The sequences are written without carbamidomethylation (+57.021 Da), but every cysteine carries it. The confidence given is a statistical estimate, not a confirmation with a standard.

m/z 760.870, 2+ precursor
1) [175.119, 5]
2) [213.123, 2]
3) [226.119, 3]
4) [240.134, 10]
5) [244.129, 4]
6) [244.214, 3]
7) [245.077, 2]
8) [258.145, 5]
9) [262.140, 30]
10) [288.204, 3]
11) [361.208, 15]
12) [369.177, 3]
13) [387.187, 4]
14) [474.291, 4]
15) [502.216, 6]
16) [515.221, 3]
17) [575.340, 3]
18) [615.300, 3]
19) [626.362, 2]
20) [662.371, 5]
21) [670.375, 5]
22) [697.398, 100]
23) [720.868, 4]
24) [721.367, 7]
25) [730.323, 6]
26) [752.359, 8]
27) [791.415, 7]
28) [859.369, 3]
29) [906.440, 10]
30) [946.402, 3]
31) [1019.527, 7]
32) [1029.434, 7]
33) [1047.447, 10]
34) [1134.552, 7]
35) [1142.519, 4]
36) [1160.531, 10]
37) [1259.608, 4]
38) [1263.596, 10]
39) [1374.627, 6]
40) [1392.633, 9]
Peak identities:
- 262.14: y2+
- 361.21: y3+
- 474.29: y4+
- 575.34: y5+
- 662.37: y6+
- 791.42: y7+
- 906.44: y8+
- 1019.53: y9+
- 1134.55: y10+
- 1263.60: y11+
- 1392.63: y12+
- 258.15: b2+
- 387.19: b3+
- 502.22: b4+
- 615.30: b5+
- 730.32: b6+
- 859.37: b7+
- 946.40: b8+
- 1047.45: b9+
- 1160.53: b10+
- 1259.61: b11+
- 1374.63: b12+
- 244.13: y2-H2O+
- 240.13: b2-H2O+
- 369.18: b3-H2O+
- 1029.43: b9-H2O+
- 515.22: b9-H2O++
- 1142.52: b10-H2O+
- 752.36: precursor-NH3++
- 245.08: int. ED
Peptide: KEEDLDESTIVDK 99%
Modifications: none; Formula: C63H105N15O28; Calculated monoisotopic mass: 1519.7253 Da; Explained intensity: 61%; Cleavages seen: 12 of 12; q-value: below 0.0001; Protein: Variant sh3 domain containing protein (EHI_054800, C4M2J9); Location: 120-132; Precursor neutral mass: 1519.725 Da

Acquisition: The sample material stems from Entamoeba histolytica HM-1:IMSS. Sample details: strain: HM-1:IMSS; material: trophozoites; genotype: empty vector (pEhEx-HA mock); treatment: DSP crosslinking; medium: BIS medium; extract: anti-HA co-immunoprecipitation eluate. Proteins were digested with trypsin. MS instrument: Orbitrap Fusion Lumos.